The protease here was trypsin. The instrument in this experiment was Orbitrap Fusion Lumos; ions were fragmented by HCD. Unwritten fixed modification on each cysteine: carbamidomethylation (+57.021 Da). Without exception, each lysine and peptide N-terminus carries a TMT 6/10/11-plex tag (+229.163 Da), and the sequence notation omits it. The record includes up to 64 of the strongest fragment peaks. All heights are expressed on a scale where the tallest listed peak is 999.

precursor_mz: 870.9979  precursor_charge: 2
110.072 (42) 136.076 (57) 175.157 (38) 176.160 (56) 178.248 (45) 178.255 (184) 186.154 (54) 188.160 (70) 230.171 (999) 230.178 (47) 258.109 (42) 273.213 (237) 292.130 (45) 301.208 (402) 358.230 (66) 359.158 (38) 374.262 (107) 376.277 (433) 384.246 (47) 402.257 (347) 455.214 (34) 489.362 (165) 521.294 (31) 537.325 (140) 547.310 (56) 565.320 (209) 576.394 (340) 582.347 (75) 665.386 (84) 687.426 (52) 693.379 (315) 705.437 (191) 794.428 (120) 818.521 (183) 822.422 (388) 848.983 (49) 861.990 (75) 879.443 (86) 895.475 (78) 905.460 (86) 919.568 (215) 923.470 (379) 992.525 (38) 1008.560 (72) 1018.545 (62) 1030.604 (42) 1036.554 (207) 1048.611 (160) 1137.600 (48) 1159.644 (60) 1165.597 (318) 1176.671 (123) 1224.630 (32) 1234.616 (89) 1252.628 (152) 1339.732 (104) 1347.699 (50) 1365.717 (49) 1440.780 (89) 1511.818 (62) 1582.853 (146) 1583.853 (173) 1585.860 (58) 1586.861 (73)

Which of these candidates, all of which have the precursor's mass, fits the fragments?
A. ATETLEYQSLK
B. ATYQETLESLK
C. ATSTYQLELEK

It's B: ATYQETLESLK. b and y ions that find a matching peak: 10 for A, 20 for B and 6 for C.

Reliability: 99%
Annotation: 376.277 y1+, 489.362 y2+, 576.394 y3+, 705.437 y4+, 818.521 y5+, 919.568 y6+, 1048.611 y7+, 1176.671 y8+, 1339.732 y9+, 1440.780 y10+, 301.208 b1+, 402.257 b2+, 565.320 b3+, 693.379 b4+, 822.422 b5+, 923.470 b6+, 1036.554 b7+, 1165.597 b8+, 1252.628 b9+, 1365.717 b10+, 687.426 y4-H2O+, 1030.604 y7-H2O+, 1159.644 y8-NH3+, 384.246 b2-H2O+, 547.310 b3-H2O+, 905.460 b6-H2O+, 1018.545 b7-H2O+, 1234.616 b9-H2O+, 1347.699 b10-H2O+, 273.213 a1+, 374.262 a2+, 537.325 a3+, 665.386 a4+, 794.428 a5+, 895.475 a6+, 1008.560 a7+, 1137.600 a8+, 1224.630 a9+, 861.990 prec-H2O++, 258.109 int(QE), 292.130 int(YQ), 359.158 int(QET), 136.076 imm Y, 230.171 whole tag